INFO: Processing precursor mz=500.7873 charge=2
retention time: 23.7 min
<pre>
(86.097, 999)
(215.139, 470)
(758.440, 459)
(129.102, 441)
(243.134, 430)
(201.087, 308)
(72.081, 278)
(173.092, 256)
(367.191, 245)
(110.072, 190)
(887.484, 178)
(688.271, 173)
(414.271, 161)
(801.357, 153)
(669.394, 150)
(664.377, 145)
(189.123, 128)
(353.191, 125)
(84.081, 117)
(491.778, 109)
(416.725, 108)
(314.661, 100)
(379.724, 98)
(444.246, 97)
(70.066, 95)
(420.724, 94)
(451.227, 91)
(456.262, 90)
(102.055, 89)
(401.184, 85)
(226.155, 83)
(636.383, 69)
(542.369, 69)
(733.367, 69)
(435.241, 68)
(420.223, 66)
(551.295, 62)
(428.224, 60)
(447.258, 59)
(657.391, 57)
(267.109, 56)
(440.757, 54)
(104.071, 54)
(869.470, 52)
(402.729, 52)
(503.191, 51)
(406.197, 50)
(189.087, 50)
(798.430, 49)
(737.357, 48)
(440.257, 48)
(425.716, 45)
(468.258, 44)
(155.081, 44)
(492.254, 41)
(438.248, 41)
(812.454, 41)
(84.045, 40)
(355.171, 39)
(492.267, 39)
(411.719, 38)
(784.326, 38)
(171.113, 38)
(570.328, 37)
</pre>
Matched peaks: immonium P at 70.066, immonium V at 72.081, immonium E-H2O at 84.045, immonium K-NH3 at 84.081, immonium L/I at 86.097, immonium E at 102.055, y2-H2O at 171.113, y2 at 189.123, a2 at 215.139, int(KP) at 226.155, b2 at 243.134, y7++ at 379.724, y4 at 414.271, y8-H2O++ at 435.241, y8++ at 444.246, b8-H2O++ at 447.258, b8++ at 456.262, parent-H2O++ at 491.778, y5 at 542.369, y6 at 657.391, y7 at 758.440, b7 at 812.454, y8-H2O at 869.470, y8 at 887.484
Assignment: IETDKPKVA, 99%
Formula: C44H77N11O15
Monoisotopic mass: 999.5601 Da
Matched intensity: 52%
Bond coverage: 7 of 8
Organism: Homo sapiens
Measured neutral mass: 999.560 Da
Stretches of unproven order: P6-K7

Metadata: Material from Homo sapiens was analysed. Recorded for this sample: strain: HMy2.C1R transfected with HLA-B*40:02; material: B lymphoblastoid cells; extract: HLA class I-bound peptides (W6/32 immunoaffinity, acid elution). Protease digestion: not performed. Data were collected with HCD fragmentation on Q Exactive.